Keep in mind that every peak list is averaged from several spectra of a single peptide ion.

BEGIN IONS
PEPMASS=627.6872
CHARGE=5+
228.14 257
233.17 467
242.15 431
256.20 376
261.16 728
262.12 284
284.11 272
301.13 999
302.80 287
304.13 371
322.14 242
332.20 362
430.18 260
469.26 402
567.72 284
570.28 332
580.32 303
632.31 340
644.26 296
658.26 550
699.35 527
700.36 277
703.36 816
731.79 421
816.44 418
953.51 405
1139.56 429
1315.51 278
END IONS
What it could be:
  YHEGYDHSYYFVSSFIGEHIAYHANK (secure, 99%)
Calculated monoisotopic mass: 3133.3995 Da; Cleavages seen: 12 of 25; Organism: Escherichia coli
Ions assigned: b2 301.13, y6 703.36, y2 261.16, b10^2 658.26, y10 1139.56, b11^2 731.79, y7 816.44, y8 953.51, y4 469.26, internal-SSF-H2O 304.13, y3 332.20, y10^2 570.28, b9-H2O^2 567.72, b10 1315.51, y12^2 700.36, b3 430.18, internal-SSF 322.14

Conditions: The sample under study is from Escherichia coli. For these spectra the fragmentation method was HCD.